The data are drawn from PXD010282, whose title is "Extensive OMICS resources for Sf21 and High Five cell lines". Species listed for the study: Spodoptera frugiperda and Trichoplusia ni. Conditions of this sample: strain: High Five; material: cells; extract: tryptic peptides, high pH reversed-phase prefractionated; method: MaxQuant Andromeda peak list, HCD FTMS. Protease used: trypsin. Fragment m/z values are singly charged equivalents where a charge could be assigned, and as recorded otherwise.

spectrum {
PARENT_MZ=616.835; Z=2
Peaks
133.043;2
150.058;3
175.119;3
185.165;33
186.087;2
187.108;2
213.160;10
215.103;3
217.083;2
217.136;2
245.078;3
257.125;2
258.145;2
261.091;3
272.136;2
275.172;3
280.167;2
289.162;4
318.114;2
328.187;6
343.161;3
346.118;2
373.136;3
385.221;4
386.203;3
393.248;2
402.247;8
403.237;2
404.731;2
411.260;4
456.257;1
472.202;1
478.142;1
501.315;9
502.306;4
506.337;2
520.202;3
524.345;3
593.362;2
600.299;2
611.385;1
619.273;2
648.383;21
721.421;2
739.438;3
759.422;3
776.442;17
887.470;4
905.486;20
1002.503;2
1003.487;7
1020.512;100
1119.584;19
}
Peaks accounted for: 175.119 = y1 +R; 289.162 = y2 +N; 402.247 = y3 +L; 501.315 = y4 +V; 648.383 = y5 +F; 776.442 = y6 +Q; 905.486 = y7 +E; 1020.512 = y8 +D; 1119.584 = y9 +V; 213.160 = b2 +IV; 328.187 = b3 +D; 272.136 = y2-17; 385.221 = y3-17; 759.422 = y6-17; 887.470 = y7-18; 1002.503 = y8-18; 1003.487 = y8-17; 185.165 = a2; 187.108 = int. VD-28; 215.103 = int. VD; 217.083 = int. DE-28; 245.078 = int. DE; 373.136 = int. DEQ; 472.202 = int. VDEQ; 520.202 = int. DEQF
Call: IVDEQFVLNR - 99%
Elemental formula: C55H89N15O17
Calculated monoisotopic mass: 1231.6561 Da
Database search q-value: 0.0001
Source protein: Very long-chain specific acyl-CoA dehydrogenase, mitochondrial (LOC113500974, A0A7E5WBC8)
Position in protein: 539-548
Neutral mass: 1231.655 Da
Order not shown by the fragments: none